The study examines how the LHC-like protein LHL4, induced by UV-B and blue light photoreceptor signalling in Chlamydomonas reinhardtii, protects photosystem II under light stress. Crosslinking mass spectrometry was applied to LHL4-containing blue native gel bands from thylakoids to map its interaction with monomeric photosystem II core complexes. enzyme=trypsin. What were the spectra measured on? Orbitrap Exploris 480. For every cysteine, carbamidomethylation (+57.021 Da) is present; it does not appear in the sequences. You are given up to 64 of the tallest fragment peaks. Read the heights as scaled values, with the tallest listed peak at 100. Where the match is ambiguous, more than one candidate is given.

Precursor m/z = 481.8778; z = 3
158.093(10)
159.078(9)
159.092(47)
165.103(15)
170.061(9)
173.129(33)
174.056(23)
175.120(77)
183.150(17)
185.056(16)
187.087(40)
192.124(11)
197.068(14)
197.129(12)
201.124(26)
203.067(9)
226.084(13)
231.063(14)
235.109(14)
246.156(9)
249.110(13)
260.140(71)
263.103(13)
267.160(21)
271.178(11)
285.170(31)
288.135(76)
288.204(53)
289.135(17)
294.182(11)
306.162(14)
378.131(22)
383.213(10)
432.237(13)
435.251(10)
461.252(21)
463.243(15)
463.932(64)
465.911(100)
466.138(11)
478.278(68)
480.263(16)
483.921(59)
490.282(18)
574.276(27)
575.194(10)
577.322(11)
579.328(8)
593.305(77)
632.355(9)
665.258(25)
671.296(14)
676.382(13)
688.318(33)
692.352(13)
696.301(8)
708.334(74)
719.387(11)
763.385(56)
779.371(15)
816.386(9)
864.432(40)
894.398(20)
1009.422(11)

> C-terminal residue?
R, arginine.

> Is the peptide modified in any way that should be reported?
Yes, the following: oxidation to kynurenine on W9.

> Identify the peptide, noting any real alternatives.
1. TWFDDADDW(+3.99)LR 0.90

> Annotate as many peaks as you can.
y1-NH3	158.093
imm W	159.092
y1	175.120
a2	260.140
y2-NH3	271.178
b2	288.135
y2	288.204
internal FDD	378.131
y3-NH3	461.252
y3	478.278
y4	593.305
b5	665.258
y5	708.334
y6	779.371
y7	894.398
y8	1009.422

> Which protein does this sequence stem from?
Photosystem II D2 protein (psbD, P06007), residues 13 to 23.

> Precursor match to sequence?
Calculated m/z 481.8774 implies an error of +0.9 ppm.

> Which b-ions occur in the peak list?
b2 and b5.